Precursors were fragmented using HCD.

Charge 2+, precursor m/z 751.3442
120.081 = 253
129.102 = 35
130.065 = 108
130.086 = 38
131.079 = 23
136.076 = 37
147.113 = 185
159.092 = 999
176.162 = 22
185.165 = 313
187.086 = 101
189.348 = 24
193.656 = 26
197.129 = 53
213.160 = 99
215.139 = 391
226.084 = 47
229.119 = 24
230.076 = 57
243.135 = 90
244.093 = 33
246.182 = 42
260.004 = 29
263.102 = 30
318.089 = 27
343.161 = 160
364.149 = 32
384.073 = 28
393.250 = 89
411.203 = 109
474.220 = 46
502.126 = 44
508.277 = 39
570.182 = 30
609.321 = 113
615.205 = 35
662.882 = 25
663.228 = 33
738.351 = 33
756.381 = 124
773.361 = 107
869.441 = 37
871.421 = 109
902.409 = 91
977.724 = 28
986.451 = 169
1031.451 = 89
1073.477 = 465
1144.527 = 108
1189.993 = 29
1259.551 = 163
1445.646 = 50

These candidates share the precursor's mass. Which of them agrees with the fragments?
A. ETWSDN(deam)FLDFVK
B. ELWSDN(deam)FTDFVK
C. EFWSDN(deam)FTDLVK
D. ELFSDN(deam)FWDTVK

Option B, ELWSDN(deam)FTDFVK.

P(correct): 99%
Fragment matches: y1 = 147.11, y2 = 246.18, y3 = 393.25, y4 = 508.28, y5 = 609.32, y7 = 871.42, y8 = 986.45, y9 = 1073.48, y10 = 1259.55, b2 = 243.14, y1-H2O = 129.10, y1-NH3 = 130.09, b3-H2O = 411.20, a2 = 215.14, internal-N(deam)F = 263.10, internal-N(deam)FT = 364.15, imm F = 120.08, imm W = 159.09